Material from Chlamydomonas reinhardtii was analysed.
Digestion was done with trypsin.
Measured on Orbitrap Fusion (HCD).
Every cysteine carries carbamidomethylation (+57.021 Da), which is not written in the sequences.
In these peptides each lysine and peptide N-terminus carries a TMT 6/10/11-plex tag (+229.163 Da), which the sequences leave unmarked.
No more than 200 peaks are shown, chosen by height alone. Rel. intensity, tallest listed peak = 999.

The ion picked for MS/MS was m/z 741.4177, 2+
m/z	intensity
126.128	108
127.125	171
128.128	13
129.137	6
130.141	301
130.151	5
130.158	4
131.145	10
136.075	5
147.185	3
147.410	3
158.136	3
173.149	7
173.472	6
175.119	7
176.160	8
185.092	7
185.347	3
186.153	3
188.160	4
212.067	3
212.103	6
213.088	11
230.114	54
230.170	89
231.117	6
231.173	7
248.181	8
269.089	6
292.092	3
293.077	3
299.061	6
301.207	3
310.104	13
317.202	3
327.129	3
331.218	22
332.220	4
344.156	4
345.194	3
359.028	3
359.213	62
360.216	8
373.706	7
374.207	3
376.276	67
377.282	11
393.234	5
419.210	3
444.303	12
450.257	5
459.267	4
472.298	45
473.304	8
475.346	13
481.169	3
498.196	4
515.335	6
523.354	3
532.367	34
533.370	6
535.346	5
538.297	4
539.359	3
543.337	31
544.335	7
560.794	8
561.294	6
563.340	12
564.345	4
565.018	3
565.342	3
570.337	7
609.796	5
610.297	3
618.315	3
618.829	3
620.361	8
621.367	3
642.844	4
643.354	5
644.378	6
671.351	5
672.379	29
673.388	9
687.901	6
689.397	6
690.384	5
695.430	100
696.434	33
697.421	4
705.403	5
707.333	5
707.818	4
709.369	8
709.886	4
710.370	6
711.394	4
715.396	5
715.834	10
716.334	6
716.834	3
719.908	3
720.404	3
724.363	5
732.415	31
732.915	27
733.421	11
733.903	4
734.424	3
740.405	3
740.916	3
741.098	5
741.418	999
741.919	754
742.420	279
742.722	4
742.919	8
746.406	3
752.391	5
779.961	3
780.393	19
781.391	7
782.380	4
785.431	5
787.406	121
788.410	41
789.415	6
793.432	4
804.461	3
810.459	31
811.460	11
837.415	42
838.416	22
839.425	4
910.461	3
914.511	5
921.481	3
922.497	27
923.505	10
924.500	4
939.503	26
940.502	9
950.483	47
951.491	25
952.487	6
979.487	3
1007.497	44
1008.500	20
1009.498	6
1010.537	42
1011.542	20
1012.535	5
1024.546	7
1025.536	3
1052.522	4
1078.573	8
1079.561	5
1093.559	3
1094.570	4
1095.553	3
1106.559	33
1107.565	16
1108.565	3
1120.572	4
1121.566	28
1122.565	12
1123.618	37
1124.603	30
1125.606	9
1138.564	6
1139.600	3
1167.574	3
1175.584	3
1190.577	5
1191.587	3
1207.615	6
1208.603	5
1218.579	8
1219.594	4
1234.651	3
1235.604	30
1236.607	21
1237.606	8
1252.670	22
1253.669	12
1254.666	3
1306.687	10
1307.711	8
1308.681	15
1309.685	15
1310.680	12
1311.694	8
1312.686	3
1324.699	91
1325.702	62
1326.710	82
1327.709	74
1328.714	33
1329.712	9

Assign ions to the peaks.
y1 +K = 376.276; y2 +V = 475.346; y3 +G = 532.367; y4 +Y = 695.430; y5 +D = 810.459; y6 +E = 939.503; y7 +A = 1010.537; y8 +L = 1123.618; b1 +E = 359.213; b2 +L = 472.298; b3 +A = 543.337; b4 +E = 672.379; b5 +D = 787.406; b7 +YG = 1007.497; b8 +V = 1106.559; y5-NH3 = 793.432; a1 = 331.218; a2 = 444.303; a3 = 515.335; a8 = 1078.573; precursor-H2O^2+ = 732.415; precursor^2+ = 741.418; Y immonium = 136.075; tag ion = 230.170; tag reporter = 126.128; tag reporter = 127.125; tag reporter = 128.128; tag reporter = 129.137; tag reporter = 130.141; tag reporter = 131.145; tag ion iso1 = 231.173; a1 iso1 = 332.220; b1 iso1 = 360.216; y1 iso1 = 377.282; b2 iso1 = 473.304; y3 iso1 = 533.370; b3 iso1 = 544.335; b4 iso1 = 673.388; y4 iso1 = 696.434; precursor-H2O^2+ iso1 = 732.915; precursor-H2O^2+ iso2 = 733.421; precursor^2+ iso1 = 741.919; precursor^2+ iso2 = 742.420; precursor^2+ iso3 = 742.919; b5 iso1 = 788.410; b5 iso2 = 789.415; y5 iso1 = 811.460; y6 iso1 = 940.502; b7 iso1 = 1008.500; b7 iso2 = 1009.498; y7 iso1 = 1011.542; b8 iso1 = 1107.565; b8 iso2 = 1108.565

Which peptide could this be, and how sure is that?
ELAEDYGVK
Estimated probability: 99%

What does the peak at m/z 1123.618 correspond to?
The ion observed at m/z 1123.618 is y8. It represents the last 8 residues (LAEDYGVK), charge 1+.

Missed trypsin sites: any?
No site was missed.